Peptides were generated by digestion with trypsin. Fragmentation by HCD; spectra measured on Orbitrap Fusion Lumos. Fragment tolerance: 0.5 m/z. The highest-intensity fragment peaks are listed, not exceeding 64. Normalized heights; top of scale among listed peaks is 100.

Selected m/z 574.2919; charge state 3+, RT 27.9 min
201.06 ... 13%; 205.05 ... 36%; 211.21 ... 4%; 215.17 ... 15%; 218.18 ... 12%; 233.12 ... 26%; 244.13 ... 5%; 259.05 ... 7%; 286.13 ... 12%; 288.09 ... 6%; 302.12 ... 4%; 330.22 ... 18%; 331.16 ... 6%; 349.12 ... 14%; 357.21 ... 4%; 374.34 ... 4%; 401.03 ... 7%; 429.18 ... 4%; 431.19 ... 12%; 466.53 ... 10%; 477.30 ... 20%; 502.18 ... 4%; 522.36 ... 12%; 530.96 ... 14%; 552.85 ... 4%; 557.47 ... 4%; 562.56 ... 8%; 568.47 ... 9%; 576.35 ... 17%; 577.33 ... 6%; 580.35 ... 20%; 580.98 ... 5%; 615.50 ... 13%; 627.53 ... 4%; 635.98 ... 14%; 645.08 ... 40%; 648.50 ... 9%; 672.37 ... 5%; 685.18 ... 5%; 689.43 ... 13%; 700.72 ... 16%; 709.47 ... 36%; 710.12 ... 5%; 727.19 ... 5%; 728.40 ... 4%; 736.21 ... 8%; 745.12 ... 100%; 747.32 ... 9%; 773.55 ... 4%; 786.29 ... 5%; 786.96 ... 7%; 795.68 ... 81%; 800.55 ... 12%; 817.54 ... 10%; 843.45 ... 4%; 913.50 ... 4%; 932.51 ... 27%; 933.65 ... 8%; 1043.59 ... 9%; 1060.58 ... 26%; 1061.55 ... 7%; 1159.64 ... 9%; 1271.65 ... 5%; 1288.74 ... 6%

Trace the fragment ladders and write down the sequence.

For the precursor at m/z 574.2919 in charge state 3+, the neutral mass is 1719.854 Da.

y series read C-terminus first; origin at water plus a proton (19.018):
y2 218.18: +199.16 = a gap that could be A + K/Q
y3 349.12: +130.94 = M
y4 477.30: +128.18 = K/Q
y5 576.35: +99.05 = V
y6 689.43: +113.08 = L/I
y7 817.54: +128.11 = K/Q
y8 932.51: +114.97 = D
y9 1060.58: +128.07 = K/Q
y10 1159.64: +99.06 = V
y11 1288.74: +129.10 = E
Gap between the last y ion and the whole peptide (MH+): 432.12 = unidentified residues

Reading, N- to C-terminus: [432.12]EV(K/Q)D(K/Q)LV(K/Q)M[199.16] (unresolved stretches are given as masses). Each L may be isoleucine.

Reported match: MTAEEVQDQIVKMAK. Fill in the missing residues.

- MTAE: calculated 432.168, observed 432.12
- AK: calculated 199.132, observed 199.16
Whole peptide: calculated 1719.854 Da, measured 1719.854.

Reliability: 99%
Fragment ions:
201.06 y2-NH3
205.05 a2
215.17 b2-H2O
218.18 y2
233.12 b2
286.13 b3-H2O
349.12 y3
477.30 y4
530.96 y9++
568.47 precursor-H2O+++
576.35 y5
577.33 y5 isotope
580.35 y10++
635.98 y11-H2O++
645.08 y11++
672.37 y6-NH3
689.43 y6
709.47 y12++
745.12 y13++
795.68 y14++
817.54 y7
932.51 y8
933.65 y8 isotope
1043.59 y9-NH3
1060.58 y9
1061.55 y9 isotope
1159.64 y10
1271.65 y11-NH3
1288.74 y11